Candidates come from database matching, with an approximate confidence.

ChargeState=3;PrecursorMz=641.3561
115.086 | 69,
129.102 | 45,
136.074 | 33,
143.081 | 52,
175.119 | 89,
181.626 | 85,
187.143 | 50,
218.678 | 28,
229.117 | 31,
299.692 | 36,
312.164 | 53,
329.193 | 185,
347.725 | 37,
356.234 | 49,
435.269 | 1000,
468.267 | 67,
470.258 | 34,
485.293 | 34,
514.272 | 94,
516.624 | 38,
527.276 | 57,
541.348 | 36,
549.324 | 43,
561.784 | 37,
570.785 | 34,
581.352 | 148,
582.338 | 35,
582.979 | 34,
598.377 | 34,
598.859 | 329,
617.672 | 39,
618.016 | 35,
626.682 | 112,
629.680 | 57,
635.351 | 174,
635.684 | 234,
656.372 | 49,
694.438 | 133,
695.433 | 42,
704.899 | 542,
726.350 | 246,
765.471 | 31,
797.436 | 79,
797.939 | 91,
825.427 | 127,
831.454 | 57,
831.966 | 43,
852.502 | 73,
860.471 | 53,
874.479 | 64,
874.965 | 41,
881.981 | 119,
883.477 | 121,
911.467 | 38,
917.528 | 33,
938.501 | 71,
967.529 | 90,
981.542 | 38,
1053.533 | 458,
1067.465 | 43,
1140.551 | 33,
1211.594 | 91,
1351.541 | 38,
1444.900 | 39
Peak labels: y1 (175.12), DI internal (229.12), y5(2+) (299.69), y3-NH3 (312.16), y3 (329.19), y6-NH3(2+) (347.73), y6(2+) (356.23), y8(2+) (435.27), y4-NH3 (468.27), y4 (485.29), y10(2+) (549.32), b11-H2O(2+) (561.78), b11(2+) (570.79), y5-NH3 (581.35), y5 (598.38), p-H2O(3+) (635.35), p-NH3(3+) (635.68), y6-NH3 (694.44), y7-NH3 (765.47), b15(2+) (797.44), b15(2+)+i (797.94), b8 (825.43), y8-NH3 (852.50), b17(2+) (874.48), b9 (938.50), y9-NH3 (967.53), b10 (1053.53), b12 (1211.59)
Interpretation: GATNRPDIIDSALLRPGR
Confidence: very strong
Modifications: none
Formula: C81H140N28O26
Theoretical neutral mass: 1921.0494 Da
Error: -1.5 ppm
Cleavages seen: 9 of 17
Precursor neutral mass: 1921.046 Da
Termini: one end was not made by the enzyme

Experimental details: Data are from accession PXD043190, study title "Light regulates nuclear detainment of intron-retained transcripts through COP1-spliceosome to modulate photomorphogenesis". Biological source: Arabidopsis thaliana. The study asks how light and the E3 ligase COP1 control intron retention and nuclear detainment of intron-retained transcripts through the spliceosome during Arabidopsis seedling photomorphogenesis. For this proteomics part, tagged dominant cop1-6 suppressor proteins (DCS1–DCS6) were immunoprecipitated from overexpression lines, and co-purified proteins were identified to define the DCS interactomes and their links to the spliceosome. Conditions of this sample: genotype: DCS2 overexpression (YFP tag); treatment: immunoprecipitation bait DCS2 (YFP tag). Digestion protease: trypsin. Instrument and fragmentation method: Orbitrap Fusion, HCD.